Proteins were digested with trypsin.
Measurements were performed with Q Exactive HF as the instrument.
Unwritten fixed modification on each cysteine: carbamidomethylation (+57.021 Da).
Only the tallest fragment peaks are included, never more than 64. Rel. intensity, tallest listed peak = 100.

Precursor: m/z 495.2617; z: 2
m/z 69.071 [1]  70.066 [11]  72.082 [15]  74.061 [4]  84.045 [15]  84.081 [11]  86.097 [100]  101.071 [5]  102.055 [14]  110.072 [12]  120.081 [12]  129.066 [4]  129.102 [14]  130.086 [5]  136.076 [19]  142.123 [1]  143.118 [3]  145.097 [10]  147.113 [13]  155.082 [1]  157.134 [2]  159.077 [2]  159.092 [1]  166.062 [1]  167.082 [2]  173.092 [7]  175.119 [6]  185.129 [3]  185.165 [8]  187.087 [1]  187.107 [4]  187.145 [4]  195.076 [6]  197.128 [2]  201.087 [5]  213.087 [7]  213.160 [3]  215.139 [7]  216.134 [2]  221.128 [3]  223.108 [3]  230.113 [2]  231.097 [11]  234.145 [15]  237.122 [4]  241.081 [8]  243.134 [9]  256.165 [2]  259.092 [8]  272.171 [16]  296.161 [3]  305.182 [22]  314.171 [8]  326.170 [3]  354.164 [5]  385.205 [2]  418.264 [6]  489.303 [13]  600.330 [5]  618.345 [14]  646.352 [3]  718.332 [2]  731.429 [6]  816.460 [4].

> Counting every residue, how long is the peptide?
The peptide is 9 residues long.

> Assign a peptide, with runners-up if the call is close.
  EEIEAIASK: high

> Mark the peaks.
imm E-H2O: 84.045
imm K-NH3: 84.081
imm L/I: 86.097
a1: 102.055
y1-H2O: 129.102
y1-NH3: 130.086
y1: 147.113
AI-CO internal: 157.134
AS internal: 159.077
EA-CO internal: 173.092
AI internal: 185.129
EA internal: 201.087
EI-CO internal: 215.139
y2-H2O: 216.134
a2: 231.097
y2: 234.145
b2-H2O: 241.081
EI internal: 243.134
AIA internal: 256.165
b2: 259.092
IEA-H2O internal: 296.161
y3: 305.182
IEA internal: 314.171
b3-H2O: 354.164
EAIA internal: 385.205
y4: 418.264
y5: 489.303
y6-H2O: 600.330
y6: 618.345
y7: 731.429